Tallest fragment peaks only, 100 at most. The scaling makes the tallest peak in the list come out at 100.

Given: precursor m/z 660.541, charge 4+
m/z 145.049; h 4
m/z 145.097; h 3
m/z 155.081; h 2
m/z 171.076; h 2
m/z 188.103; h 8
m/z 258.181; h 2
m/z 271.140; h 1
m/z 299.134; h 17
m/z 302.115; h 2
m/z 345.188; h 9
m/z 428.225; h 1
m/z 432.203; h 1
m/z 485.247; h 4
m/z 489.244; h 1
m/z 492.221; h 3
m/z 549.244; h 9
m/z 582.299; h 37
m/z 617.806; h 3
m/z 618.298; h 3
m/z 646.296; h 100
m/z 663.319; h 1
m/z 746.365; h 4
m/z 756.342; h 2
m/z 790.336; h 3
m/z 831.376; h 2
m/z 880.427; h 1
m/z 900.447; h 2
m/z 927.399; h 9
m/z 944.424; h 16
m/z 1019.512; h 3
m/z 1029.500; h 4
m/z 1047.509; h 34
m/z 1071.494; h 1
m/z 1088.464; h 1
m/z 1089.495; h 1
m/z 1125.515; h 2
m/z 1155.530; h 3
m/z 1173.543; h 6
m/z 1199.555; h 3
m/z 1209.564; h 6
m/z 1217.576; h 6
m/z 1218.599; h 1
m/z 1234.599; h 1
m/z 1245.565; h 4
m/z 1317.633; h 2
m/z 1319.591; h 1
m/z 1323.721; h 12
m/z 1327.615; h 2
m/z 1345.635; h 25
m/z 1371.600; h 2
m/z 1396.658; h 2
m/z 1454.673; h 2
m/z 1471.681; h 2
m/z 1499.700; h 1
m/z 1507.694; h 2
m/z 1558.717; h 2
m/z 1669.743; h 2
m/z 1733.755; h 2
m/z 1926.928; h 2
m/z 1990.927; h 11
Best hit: AAAAVQGGRSGGSGGC(cam)SGAGGASNC(cam)GTGSGR
Confidence in the match: 60%
What each peak is:
y8-H2O	790.34

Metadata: The sample was prepared from Homo sapiens. The sample was digested using trypsin. The measurements were made on Q Exactive.